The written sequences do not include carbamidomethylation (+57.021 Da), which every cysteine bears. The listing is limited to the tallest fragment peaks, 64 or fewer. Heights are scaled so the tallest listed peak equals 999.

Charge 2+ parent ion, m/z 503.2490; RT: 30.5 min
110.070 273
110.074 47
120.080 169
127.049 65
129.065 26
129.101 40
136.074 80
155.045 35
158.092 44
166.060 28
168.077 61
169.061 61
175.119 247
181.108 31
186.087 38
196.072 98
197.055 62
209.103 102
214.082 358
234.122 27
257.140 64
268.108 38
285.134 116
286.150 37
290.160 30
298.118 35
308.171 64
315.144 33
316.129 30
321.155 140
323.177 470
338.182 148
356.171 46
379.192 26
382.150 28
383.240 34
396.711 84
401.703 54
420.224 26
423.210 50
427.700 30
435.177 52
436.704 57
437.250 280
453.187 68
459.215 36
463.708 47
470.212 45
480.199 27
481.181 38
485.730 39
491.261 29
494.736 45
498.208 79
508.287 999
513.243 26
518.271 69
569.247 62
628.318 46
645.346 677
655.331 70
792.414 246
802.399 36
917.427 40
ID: [+42.0106]-GNFHAVYR (0.99)
Modifications: acetylation on the N-terminus | Molecular formula: C46H64N14O12 | Theoretical neutral mass: 1004.4828 Da | Share of listed intensity explained: 79% | Bond coverage: 6 of 7 | From protein: Protein S100-A8 (S100A8, P05109) | Protein positions: 24-31 | Order taken from the database: G1-N2
Peak identities: Imm-H = 110.07 | Imm-F = 120.08 | Imm-Y = 136.07 | y1-NH3 = 158.09 | y1 = 175.12 | int(HA-CO) = 181.11 | a2 = 186.09 | b2-H2O = 196.07 | b2-NH3 = 197.06 | int(HA) = 209.10 | b2 = 214.08 | int(FH-CO) = 257.14 | int(FH) = 285.13 | int(HAV) = 308.17 | y2-NH3 = 321.16 | y5^2+ = 323.18 | y2 = 338.18 | int(FHA) = 356.17 | y6^2+ = 396.71 | y3-NH3 = 420.22 | y3 = 437.25 | a4 = 470.21 | b4-H2O = 480.20 | b4-NH3 = 481.18 | y4-NH3 = 491.26 | precursor-NH3^2+ = 494.74 | b4 = 498.21 | y4 = 508.29 | b5 = 569.25 | y5-NH3 = 628.32 | y5 = 645.35 | y6 = 792.41

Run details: Species sampled: Homo sapiens. Sample conditions: clinical group: histologically normal; time: adult; material: B cells; extract: SDS-PAGE gel protein fractionation; method: gel fractionation, LTQ Orbitrap Elite; fraction: 24. The peptides come from proteins digested with trypsin. Frag. method: HCD.